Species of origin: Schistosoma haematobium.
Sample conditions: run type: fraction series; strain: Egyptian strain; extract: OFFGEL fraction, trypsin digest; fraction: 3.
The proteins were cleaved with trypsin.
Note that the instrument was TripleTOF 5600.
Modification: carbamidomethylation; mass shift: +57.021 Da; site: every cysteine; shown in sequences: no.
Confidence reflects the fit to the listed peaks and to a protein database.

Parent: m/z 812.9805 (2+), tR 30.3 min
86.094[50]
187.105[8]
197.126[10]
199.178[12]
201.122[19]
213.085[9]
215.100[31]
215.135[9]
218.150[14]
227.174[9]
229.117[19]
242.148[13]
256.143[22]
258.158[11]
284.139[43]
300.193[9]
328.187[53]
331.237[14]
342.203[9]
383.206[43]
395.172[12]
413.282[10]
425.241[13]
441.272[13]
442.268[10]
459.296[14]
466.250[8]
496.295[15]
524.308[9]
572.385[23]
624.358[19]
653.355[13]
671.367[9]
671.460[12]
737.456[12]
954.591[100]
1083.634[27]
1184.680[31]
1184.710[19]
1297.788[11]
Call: VDLLTEPWVLQIAK (99%)
Formula: C77H125N17O21
Theoretical neutral mass: 1623.9236 Da
Precursor mass error: +14.1 ppm
Explained intensity: 67%
Bonds covered: 10 of 13
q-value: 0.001
Observed mass: 1623.946 Da
Order not fixed by the main ion series: V1-D2, P7-W8, A13-K14
Fragment annotation:
- imm(L/I), 86.094
- a2, 187.105
- y2-NH3, 201.122
- b2, 215.100
- y2, 218.150
- a3, 300.193
- b3, 328.187
- y3, 331.237
- int DLL, 342.203
- a4, 413.282
- b4, 441.272
- y4-NH3, 442.268
- y4, 459.296
- int PWVL, 496.295
- b5-H2O, 524.308
- y5, 572.385
- int PWVLQ, 624.358
- b6-H2O, 653.355
- b6, 671.367
- y6, 671.460
- y8, 954.591
- y9, 1083.634
- y10, 1184.680
- y11, 1297.788